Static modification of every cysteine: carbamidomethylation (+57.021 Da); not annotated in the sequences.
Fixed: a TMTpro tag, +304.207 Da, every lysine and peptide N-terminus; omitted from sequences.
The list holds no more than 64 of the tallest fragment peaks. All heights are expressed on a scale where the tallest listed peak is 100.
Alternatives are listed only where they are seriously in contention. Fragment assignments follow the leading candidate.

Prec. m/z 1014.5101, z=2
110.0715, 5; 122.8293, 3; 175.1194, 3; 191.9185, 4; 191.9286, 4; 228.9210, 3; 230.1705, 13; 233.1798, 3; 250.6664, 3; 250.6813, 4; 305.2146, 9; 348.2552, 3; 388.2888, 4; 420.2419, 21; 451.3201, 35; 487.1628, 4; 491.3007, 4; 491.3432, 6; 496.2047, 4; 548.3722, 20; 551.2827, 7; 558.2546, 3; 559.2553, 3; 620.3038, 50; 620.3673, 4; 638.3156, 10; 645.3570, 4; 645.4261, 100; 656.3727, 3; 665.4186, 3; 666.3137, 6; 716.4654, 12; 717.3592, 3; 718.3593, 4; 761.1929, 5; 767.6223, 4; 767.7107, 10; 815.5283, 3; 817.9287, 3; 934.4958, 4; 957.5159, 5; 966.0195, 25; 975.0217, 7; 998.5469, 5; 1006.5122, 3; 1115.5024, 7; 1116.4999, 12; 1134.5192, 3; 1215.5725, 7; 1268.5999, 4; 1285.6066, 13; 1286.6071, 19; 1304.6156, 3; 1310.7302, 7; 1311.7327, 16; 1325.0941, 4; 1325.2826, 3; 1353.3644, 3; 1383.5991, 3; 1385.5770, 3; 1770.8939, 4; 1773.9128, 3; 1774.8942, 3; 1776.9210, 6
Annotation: y(3) (645.4261) | b(3)-98 (620.3038) | y(1) (451.3201) | b(1) (420.2419) | y(2) (548.3722) | b(10)-98+i (1286.6071) | b(10)-98 (1285.6066) | y(4) (716.4654) | whole tag (305.2146) | b(8)-98 (1115.5024) | y(10) (1310.7302) | b(2) (551.2827) | int(PPEGD) (496.2047) | b(4)-98 (717.3592) | y(5) (815.5283)
Leading candidate: DMS(ph)PPEGDVAPPK
Chance of being right: 99%
Formula: C73[13C]14H141N16[15N]4O30PS | Calculated monoisotopic mass: 2026.9932 Da | Precursor mass error: +6.1 ppm | Bond coverage: 8 of 12 | From protein: Capping protein inhibiting regulator of actin like (Cracdl, E9Q3M9) | Precursor neutral mass: 2027.006 Da

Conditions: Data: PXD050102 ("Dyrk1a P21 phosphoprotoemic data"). Species: Mus musculus. Experimental condition: material: whole brain; time: postnatal day 21; extract: phosphopeptide immunoaffinity enrichment. Enzyme used for proteolysis: trypsin. Instrument = Orbitrap Fusion; fragmentation = HCD.